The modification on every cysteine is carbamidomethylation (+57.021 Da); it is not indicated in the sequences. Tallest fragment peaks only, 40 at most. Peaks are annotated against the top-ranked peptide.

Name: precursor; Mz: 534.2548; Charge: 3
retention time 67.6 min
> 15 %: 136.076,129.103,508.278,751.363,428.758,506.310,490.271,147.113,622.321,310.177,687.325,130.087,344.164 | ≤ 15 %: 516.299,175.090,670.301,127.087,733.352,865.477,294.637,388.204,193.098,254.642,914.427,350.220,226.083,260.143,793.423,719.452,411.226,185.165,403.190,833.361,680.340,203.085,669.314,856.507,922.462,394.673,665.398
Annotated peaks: 147.11 y_1 | 310.18 y_2 | 411.23 y_3 | 508.28 y_4 | 254.64 y_4 2+ | 622.32 y_5 | 751.36 y_6 | 914.43 y_7 | 260.14 b_2 | 388.20 b_3 | 687.33 b_6 | 344.16 b_6 2+ | 129.10 y_1-H2O | 130.09 y_1-NH3 | 490.27 y_4-H2O | 733.35 y_6-H2O | 669.31 b_6-H2O | 670.30 b_6-NH3 | 833.36 b_7-NH3 | 136.08 immonium Y
Putative IDs:
1) KMQQNGYENPTYK: almost certain
Elemental formula: C69H105N19O23S
Theoretical neutral mass: 1599.7351 Da
Source protein: Amyloid-beta precursor protein (APP, P05067)
Location: 751-763
Species: Homo sapiens
Residues the ladder does not order: K1-M2, Q4-G6

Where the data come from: The sample originates from Homo sapiens. Sample details: material: glioblastoma cell line cells. Fragmentation was carried out by HCD.